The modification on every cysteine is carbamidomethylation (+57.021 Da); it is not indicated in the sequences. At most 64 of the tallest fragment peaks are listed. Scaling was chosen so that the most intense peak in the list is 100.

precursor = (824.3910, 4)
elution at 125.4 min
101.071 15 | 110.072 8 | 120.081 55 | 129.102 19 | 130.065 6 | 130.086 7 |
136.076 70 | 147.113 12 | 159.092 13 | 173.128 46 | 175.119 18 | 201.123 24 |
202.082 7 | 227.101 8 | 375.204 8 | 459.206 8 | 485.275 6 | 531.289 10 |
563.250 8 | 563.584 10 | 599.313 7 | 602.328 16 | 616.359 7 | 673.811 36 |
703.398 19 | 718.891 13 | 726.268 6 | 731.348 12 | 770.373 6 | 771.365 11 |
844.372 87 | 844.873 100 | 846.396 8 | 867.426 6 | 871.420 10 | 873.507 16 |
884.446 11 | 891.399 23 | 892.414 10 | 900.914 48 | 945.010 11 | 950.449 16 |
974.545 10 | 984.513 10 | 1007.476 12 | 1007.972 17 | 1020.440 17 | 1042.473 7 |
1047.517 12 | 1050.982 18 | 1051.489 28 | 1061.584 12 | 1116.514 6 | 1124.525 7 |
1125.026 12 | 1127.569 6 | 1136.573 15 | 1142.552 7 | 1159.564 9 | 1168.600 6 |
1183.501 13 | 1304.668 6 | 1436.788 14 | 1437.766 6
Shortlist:
  VSQGLNGDLYFSNVLPEDTREDYICYAR	highly likely
Modifications: only the fixed ones | Theoretical neutral mass: 3293.5299 Da | Precursor mass error: +1.5 ppm | Bonds covered: 12 of 27 | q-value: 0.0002 | Source protein: Neuronal cell adhesion molecule (Nrcam, Q810U4) | Location: 188-215 | Species: Mus musculus | Order taken from the database: V1-L5, G7-D8, P16-D18, T19-A27
Interpreted peaks: y1 (175.119) | y10++ (673.811) | y13++ (844.372) | y13+++ (563.250) | y14++ (900.914) | y15++ (950.449) | y16++ (1007.476) | y17++ (1050.982) | y18++ (1124.525) | b5 (485.275) | b6 (599.313) | b8 (771.365) | b9 (884.446) | b10 (1047.517) | y14-NH3++ (892.414) | y17-NH3++ (1042.473) | b9-NH3 (867.426) | b21-NH3++ (1159.564) | internal-SN (202.082) | internal-PE (227.101) | Q immonium (101.071) | F immonium (120.081) | Y immonium (136.076) | y13+++ 13C (563.584) | y13++ 13C (844.873) | y16++ 13C (1007.972) | y17++ 13C (1051.489) | y18++ 13C (1125.026)

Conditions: Sampled organism(s): Mus musculus. enzyme=trypsin.